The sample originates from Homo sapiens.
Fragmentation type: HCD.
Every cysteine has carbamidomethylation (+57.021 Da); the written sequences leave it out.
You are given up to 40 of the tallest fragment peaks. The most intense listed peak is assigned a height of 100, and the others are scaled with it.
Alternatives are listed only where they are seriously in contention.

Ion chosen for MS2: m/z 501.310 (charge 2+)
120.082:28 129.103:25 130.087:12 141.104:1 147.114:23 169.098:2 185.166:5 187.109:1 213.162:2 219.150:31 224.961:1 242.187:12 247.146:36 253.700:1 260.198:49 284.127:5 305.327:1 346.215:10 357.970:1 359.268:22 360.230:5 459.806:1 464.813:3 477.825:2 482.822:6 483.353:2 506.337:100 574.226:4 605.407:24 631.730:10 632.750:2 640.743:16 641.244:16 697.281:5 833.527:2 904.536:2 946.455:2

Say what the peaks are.
y(1) +K at 147.114; y(2) +L at 260.198; y(3) +V at 359.268; y(4) +F at 506.337; y(5) +V at 605.407; y(7) +DI at 833.527; b(2) +PA at 169.098; b(3) +D at 284.127; y(1)-H2O at 129.103; y(1)-NH3 at 130.087; y(2)-H2O at 242.187; a(2) at 141.104; int(IV-CO) at 185.166; int(IV) at 213.162; int(VF-CO) at 219.150; int(VF) at 247.146; int(VFV) at 346.215; int(IVF) at 360.230; F immonium at 120.082

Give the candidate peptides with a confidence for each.
#1 PADIVFVLK - very strong, 99%

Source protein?
DnaJ homolog subfamily B member 1 (DNAJB1, P25685), residues 232 to 240; it is shared, with other genes numbering 1.